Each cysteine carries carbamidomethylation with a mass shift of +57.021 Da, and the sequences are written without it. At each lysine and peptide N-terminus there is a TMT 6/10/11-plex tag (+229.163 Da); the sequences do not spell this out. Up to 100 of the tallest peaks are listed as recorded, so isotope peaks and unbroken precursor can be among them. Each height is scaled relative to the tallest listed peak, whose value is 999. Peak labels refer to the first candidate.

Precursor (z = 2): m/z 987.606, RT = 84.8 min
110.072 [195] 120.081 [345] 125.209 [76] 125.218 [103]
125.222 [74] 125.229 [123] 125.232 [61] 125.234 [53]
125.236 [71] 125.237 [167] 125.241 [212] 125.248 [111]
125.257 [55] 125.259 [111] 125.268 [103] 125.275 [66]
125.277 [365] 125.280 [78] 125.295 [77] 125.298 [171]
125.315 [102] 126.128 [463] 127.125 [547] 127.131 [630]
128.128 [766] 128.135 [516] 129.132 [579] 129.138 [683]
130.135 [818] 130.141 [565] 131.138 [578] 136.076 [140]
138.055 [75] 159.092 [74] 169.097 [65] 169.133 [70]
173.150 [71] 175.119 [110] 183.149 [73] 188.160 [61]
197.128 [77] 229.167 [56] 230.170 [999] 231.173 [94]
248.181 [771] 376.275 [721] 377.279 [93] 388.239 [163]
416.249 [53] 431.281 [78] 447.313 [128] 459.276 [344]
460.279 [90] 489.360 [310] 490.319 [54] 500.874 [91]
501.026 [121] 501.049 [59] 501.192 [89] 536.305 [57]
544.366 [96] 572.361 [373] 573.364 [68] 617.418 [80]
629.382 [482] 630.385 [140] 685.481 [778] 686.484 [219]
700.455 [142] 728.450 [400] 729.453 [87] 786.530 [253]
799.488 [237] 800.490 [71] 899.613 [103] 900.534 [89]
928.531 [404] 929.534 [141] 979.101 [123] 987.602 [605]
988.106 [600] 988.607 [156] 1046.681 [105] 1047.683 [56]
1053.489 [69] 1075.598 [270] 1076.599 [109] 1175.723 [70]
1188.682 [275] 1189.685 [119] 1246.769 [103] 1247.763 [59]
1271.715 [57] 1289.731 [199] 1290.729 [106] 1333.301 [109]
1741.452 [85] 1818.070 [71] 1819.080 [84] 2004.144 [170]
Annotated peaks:
mz,ion
376.275,y_1 +K
489.360,y_2 +L
685.481,y_4 +PV
786.530,y_5 +T
899.613,y_6 +L
1046.681,y_7 +F
1175.723,y_8 +E
1246.769,y_9 +A
388.239,b_2 +GT
459.276,b_3 +A
572.361,b_4 +L
629.382,b_5 +G
728.450,b_6 +V
799.488,b_7 +A
928.531,b_8 +E
1075.598,b_9 +F
1188.682,b_10 +L
1289.731,b_11 +T
1271.715,b_11-H2O
431.281,a_3
544.366,a_4
700.455,a_6
900.534,a_8
979.101,parent-NH3^2
987.602,parent^2
169.133,int PV-CO
197.128,int PV
120.081,F immonium
230.170,tag ion
126.128,reporter ion
127.125,reporter ion
127.131,reporter ion
128.128,reporter ion
128.135,reporter ion
129.132,reporter ion
129.138,reporter ion
130.135,reporter ion
130.141,reporter ion
131.138,reporter ion
231.173,tag ion 13C
377.279,y_1 13C
460.279,b_3 13C
573.364,b_4 13C
630.385,b_5 13C
686.484,y_4 13C
729.453,b_6 13C
800.490,b_7 13C
929.534,b_8 13C
988.106,parent^2 13C
988.607,parent^2 13C2
1047.683,y_7 13C
1076.599,b_9 13C
1189.685,b_10 13C
1247.763,y_9 13C
1290.729,b_11 13C
Rank 1: GTALGVAEFLTPVLK
Confidence in the match: near certain, 99%
Modified residues: only the fixed ones
Calculated mass: 1973.1967 Da
Share of listed intensity explained: 76%
Bonds covered: 12 of 14
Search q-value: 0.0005
Measured neutral mass: 1973.197 Da
Stretches of unproven order: G1-T2, P12-V13

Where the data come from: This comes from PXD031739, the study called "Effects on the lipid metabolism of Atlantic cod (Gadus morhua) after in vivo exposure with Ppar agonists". The biological material was derived from Gadus morhua. Sample conditions: material: liver. Digestion was done with trypsin. Spectra from Q Exactive, fragmentation method HCD.